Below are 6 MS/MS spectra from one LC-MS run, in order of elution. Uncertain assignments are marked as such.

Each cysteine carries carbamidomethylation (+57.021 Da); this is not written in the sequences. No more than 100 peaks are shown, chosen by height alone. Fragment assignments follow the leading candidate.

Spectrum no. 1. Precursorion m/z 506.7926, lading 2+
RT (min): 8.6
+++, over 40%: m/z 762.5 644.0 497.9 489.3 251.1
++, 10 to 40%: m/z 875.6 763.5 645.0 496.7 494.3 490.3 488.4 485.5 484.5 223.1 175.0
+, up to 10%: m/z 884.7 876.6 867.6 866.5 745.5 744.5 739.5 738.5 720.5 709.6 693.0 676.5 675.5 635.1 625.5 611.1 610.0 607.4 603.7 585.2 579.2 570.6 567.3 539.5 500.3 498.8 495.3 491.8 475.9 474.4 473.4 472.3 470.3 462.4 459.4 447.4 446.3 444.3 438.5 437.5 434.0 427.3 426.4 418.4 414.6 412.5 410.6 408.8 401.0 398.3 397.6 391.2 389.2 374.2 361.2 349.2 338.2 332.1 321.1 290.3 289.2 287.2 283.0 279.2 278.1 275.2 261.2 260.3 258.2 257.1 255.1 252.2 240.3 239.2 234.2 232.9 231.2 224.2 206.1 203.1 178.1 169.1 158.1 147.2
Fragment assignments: y1 147.2, a2 223.1, b2 251.1, y2-17 258.2, y2 275.2, b3 338.2, b5-18 494.3, precursor-18^2+ 497.9, b6-18 607.4, b6 625.5, y6 675.5, y6 13C 676.5, b7-18 720.5, b7 738.5, b7 13C 739.5, y7 762.5, y7 13C 763.5, b8 866.5, b8 13C 867.6, y8 875.6, y8 13C 876.6
Assignment: HLSSSLLQK (0.80)

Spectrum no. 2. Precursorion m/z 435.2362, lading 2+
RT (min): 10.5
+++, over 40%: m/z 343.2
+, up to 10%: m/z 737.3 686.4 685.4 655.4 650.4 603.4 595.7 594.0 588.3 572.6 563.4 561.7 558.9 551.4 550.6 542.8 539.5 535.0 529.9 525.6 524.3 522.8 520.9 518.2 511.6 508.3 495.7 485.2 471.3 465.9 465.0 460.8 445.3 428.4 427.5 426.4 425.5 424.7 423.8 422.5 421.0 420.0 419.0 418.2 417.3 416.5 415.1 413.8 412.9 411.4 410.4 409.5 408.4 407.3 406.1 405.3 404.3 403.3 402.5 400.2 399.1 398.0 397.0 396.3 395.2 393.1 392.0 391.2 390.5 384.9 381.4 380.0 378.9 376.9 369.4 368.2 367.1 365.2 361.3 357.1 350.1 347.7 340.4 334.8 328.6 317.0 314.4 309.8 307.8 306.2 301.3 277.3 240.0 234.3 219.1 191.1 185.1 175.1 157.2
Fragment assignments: y2 306.2, y7^2+ 343.2, y4 420.0, y7 685.4, y7 13C 686.4
Assignment: LAPPAGGMR (0.55)

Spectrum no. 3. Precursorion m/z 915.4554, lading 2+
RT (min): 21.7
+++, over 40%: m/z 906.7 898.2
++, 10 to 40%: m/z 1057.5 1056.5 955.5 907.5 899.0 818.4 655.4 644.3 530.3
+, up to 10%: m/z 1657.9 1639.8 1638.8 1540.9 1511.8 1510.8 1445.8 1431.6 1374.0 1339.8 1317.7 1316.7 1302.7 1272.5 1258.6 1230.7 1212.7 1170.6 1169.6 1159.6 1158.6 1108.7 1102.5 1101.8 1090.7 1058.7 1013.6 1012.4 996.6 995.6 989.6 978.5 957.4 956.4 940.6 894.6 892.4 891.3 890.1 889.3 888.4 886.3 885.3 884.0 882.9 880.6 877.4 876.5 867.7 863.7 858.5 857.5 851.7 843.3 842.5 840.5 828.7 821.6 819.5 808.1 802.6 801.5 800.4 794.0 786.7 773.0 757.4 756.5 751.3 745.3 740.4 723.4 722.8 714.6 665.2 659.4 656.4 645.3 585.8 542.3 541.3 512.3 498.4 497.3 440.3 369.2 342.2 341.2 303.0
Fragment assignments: b4-17 369.2, y3 440.3, b5-17 497.3, y4 541.3, y4 13C 542.3, b6-17 644.3, b6-17 13C 645.3, y5 655.4, y5 13C 656.4, b7-17 757.4, y6-18 800.4, y13^2+ 808.1, y6 818.4, y6 13C 819.5, b8-17 858.5, precursor-18^2+ 906.7, y7 955.5, y7 13C 956.4, b9-17 995.6, b9-17 13C 996.6, b9 1012.4, b9 13C 1013.6, y8 1056.5, y8 13C 1057.5, b10-17 1158.6, b10-17 13C 1159.6, y9 1169.6, y9 13C 1170.6, y10 1316.7, b13-17 1510.8, b13-17 13C 1511.8, b14-17 1638.8
Assignment: QSGIQFLTHYNTHQR (0.99)
Modified residues: none; Order taken from the database: Q1-S2, G3-Q5, H13-R15

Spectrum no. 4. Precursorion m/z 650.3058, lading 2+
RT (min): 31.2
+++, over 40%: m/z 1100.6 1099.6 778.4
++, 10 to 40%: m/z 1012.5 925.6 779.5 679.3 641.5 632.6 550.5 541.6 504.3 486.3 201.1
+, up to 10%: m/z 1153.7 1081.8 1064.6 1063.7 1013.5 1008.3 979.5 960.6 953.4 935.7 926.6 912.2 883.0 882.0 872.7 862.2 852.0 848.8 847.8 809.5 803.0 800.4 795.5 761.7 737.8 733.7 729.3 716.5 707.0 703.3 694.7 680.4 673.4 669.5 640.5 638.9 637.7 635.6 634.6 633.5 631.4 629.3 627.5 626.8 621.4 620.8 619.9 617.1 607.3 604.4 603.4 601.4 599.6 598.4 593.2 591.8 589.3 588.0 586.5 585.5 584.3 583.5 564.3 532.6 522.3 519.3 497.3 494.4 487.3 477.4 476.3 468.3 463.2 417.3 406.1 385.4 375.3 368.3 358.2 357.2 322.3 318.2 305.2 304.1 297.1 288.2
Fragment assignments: none
Assignment: unassigned

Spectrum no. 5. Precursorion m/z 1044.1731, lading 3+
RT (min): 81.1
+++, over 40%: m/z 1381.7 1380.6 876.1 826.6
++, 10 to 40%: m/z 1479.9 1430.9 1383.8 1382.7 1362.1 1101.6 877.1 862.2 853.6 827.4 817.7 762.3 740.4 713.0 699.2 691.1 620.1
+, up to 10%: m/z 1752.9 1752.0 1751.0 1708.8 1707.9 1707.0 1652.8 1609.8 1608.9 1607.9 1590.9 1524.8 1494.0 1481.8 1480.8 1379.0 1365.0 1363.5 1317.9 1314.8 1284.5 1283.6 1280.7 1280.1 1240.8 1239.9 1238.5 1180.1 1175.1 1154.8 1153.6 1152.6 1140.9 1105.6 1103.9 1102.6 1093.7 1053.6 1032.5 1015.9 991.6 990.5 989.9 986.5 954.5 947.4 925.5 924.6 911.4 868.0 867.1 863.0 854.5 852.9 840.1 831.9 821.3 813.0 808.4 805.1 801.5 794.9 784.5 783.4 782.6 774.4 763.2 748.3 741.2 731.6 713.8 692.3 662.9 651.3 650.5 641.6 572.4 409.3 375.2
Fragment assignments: y3 375.2, b4 409.3, b5 572.4, b11^2+ 620.1, y12^2+ 691.1, b12^2+ 713.0, y13^2+ 740.4, b13^2+ 762.3, b7 774.4, y6 782.6, b14-18^2+ 817.7, b14^2+ 826.6, y7 853.6, y7 13C 854.5, b15^2+ 876.1, b9 986.5, y17^2+ 1015.9, y9 1053.6, b10 1101.6, b10 13C 1102.6, b19^2+ 1103.9, y10 1152.6, y10 13C 1153.6, b21^2+ 1175.1, b11 1238.5, y22^2+ 1280.1, y11 1283.6, y11 13C 1284.5, y23^2+ 1362.1, b24^2+ 1379.0, y12 1380.6, y12 13C 1381.7, y13 1479.9, y13 13C 1480.8, y14 1607.9, y14 13C 1608.9, y15 1707.0, y15 13C 1707.9, b15 1751.0
Assignment: TGIHYSDVLDHWVQVPMVEAAMFEVEK (0.99)
Modified residues: none; Order taken from the database: T1-H4, S6-D7, V8-L9, M22-E24, V25-K27

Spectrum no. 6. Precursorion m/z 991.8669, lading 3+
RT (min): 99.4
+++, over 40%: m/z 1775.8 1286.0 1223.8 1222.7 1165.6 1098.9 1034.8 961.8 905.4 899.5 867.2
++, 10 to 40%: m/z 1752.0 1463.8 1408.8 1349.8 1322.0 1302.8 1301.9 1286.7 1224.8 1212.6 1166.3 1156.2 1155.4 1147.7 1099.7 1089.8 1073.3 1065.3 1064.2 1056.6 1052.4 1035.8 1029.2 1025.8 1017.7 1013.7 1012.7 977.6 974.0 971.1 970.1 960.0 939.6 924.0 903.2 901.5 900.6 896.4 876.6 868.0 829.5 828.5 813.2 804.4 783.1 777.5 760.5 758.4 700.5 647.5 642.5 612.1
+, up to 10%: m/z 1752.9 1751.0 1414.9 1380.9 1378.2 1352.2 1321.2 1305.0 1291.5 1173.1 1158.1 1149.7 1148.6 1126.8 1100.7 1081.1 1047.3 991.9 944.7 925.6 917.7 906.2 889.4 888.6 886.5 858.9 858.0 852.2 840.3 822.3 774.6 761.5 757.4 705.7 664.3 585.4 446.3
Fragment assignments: y4 446.3, y16^2+ 813.2, b7 852.2, y18^2+ 905.4, y19^2+ 961.8, b9 1052.4, b10 1165.6, y13 1301.9, y13 13C 1302.8, b25^2+ 1321.2, b12 or b26^2+ 1349.8, y26^2+ 1380.9, y14 1414.9
Assignment: NVYACDESILPSPLLGGSLPFILALGEK (0.55)

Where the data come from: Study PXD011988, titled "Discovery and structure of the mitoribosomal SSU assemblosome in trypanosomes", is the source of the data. The origin of the sample is Trypanosoma brucei brucei TREU927. Experimental condition: strain: TREU927; material: affinity-purified mitoribosomal small subunit assembly intermediate. Enzyme: trypsin. The spectra were recorded on LTQ Orbitrap Elite. Fragment tolerance: 0.5 m/z.